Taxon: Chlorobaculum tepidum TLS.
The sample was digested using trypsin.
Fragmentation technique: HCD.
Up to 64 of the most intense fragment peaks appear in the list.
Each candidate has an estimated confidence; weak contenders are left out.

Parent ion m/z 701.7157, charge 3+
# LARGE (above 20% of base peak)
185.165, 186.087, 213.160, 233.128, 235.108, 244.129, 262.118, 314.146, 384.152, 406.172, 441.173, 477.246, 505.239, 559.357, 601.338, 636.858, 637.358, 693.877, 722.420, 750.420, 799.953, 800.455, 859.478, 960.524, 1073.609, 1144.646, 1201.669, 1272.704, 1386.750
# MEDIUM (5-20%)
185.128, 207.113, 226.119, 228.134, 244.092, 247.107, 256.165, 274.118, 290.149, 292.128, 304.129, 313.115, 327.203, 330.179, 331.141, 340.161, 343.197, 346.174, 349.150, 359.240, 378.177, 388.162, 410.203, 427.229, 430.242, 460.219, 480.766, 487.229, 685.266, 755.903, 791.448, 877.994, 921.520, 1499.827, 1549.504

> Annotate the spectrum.
359.240 = y3 +ALR, 559.357 = y5 +SI, 722.420 = y6 +Y, 859.478 = y7 +H, 430.242 = y7++, 960.524 = y8 +T, 480.766 = y8++, 1073.609 = y9 +L, 1144.646 = y10 +A, 1201.669 = y11 +G, 601.338 = y11++, 1272.704 = y12 +A, 636.858 = y12++, 1386.750 = y13 +N, 693.877 = y13++, 1499.827 = y14 +L, 750.420 = y14++, 799.953 = y15++ +V, 877.994 = y17++ +GV, 921.520 = y18++ +S, 262.118 = b3 +GGF, 349.150 = b4 +S, 406.172 = b5 +G, 505.239 = b6 +V, 791.448 = y15-NH3++, 331.141 = b4-H2O, 388.162 = b5-H2O, 487.229 = b6-H2O, 378.177 = a5, 477.246 = a6, 185.128 = int. AL, 185.165 = int. VL-CO, 186.087 = int. NA, 207.113 = int. FS-CO, 213.160 = int. VL, 226.119 = int. SGV-H2O, 228.134 = int. LN, 235.108 = int. FS, 244.129 = int. SGV, 256.165 = int. GVV, 274.118 = int. GFS-H2O, 292.128 = int. GFS, 314.146 = int. NAGA, 327.203 = int. VLN, 343.197 = int. SGVV, 637.358 = y12++ M+1, 800.455 = y15++ M+1

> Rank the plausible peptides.
GGFSGVVLNAGALTHYSIALR, 0.99

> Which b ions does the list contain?
b3, b4, b5 and b6.

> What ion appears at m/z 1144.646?
The peak at m/z 1144.646 is the ion y10, which here means the last 10 residues (ALTHYSIALR), charge 1+.

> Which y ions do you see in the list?
y3, y5, y6, y7, y8, y9, y10, y11, y12, y13, y14, y15, y17 and y18.

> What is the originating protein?
3-dehydroquinate dehydratase (aroQ, Q8KD64), residues 69 to 89.